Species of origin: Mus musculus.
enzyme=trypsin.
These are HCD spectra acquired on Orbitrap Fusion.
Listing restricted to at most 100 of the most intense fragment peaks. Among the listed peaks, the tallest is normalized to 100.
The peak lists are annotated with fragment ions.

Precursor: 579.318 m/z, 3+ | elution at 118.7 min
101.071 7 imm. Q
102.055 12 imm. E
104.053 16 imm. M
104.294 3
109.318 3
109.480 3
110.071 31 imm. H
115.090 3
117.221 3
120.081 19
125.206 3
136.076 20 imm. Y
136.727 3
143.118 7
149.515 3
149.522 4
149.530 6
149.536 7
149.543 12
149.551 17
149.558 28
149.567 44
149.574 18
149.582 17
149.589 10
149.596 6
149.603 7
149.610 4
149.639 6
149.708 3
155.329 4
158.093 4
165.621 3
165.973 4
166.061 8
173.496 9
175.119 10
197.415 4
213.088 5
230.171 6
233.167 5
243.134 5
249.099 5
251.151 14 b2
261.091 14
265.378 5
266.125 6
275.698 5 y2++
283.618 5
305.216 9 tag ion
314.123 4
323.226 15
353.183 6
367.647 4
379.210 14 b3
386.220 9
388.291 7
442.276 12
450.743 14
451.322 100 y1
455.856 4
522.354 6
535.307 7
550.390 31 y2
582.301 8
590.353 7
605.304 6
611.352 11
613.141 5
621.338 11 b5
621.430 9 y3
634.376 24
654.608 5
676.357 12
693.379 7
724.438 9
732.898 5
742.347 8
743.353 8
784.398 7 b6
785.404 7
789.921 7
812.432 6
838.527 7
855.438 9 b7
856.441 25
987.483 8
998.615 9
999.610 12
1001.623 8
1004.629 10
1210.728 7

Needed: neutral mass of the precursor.
1734.932 Da, where the mass equals 3 times (m/z − 1.00728).

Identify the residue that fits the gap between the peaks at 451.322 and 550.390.
Peak-to-peak difference 99.068; matches valine (V), residue mass 99.068.

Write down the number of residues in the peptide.
12 residues in total.

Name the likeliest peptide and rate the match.
IHQIEYAMEAVK[+304.2071]
Conf.: 0.99

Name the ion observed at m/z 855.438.
Ion: b7. m/z: 855.438. Corresponds to the first 7 residues (IHQIEYA), charge 1+.